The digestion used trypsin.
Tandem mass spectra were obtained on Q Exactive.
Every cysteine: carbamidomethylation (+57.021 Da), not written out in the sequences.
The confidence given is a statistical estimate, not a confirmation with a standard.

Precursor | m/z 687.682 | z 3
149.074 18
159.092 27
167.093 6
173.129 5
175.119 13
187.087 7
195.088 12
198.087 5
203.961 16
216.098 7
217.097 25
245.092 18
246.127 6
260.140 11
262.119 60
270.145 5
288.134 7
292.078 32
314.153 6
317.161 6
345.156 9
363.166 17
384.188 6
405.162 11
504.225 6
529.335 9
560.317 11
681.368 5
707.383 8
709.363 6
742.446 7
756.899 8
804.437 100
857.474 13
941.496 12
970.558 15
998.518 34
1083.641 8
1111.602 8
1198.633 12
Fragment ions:
159.092  imm(W)
167.093  int GH-CO
175.119  y1
195.088  int GH
198.087  int NT-H2O
216.098  int NT
245.092  b2-NH3
260.140  int TW-CO
262.119  b2
288.134  int TW
345.156  b3-H2O
363.166  b3
560.317  y6
707.383  y7
756.899  y16 2+
804.437  y8
941.496  y9
998.518  y10
1111.602  y11
1198.633  y12
Match: FNTWGGSLSIGHPFGATGVR
Confidence in the match: 0.99
PTMs: none
Explained intensity: 65%
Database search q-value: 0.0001
Neutral mass: 2060.024 Da